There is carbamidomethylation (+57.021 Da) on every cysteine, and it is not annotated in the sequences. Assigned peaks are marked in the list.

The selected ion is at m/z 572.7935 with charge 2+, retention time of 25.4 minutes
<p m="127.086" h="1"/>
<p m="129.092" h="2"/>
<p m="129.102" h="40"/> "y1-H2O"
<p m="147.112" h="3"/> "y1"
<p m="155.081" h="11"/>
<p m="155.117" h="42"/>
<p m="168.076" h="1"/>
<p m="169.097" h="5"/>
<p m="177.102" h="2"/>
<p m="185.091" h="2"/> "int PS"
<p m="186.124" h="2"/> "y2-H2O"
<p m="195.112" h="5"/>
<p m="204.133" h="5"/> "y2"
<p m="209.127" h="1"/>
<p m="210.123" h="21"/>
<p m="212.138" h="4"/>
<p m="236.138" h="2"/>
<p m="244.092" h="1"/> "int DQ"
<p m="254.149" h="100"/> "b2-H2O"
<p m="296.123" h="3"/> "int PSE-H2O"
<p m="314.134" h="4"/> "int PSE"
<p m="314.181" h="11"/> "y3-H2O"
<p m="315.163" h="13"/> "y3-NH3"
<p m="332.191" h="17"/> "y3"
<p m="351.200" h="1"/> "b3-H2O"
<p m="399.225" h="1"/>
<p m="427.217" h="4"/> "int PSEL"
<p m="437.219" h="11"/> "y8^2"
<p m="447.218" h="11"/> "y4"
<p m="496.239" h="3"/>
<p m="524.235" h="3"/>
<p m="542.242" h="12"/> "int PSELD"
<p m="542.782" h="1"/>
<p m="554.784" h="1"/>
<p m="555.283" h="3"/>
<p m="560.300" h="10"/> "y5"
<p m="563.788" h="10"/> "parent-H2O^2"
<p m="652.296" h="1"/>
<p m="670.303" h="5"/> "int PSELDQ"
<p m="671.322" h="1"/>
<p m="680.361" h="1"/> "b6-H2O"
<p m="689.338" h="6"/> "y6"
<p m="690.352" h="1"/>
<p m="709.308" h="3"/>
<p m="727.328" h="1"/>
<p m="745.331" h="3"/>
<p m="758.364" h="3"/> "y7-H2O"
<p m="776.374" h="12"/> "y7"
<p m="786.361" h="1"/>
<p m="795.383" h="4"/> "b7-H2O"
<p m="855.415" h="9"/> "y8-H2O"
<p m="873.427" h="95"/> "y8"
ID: (+42.01)-TKPSELDQGK
Probability correct: 99%
Other possibilities: n/a
Mods: acetylation on the N-terminus | Monoisotopic mass: 1143.5772 Da | Precursor mass error: -4.1 ppm | Explained intensity: 77% | Measured neutral mass: 1143.572 Da | Order not shown by the fragments: T1-K2

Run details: The biological material was derived from Homo sapiens. The protein sample was treated with trypsin for digestion. Peptide fragmentation: HCD.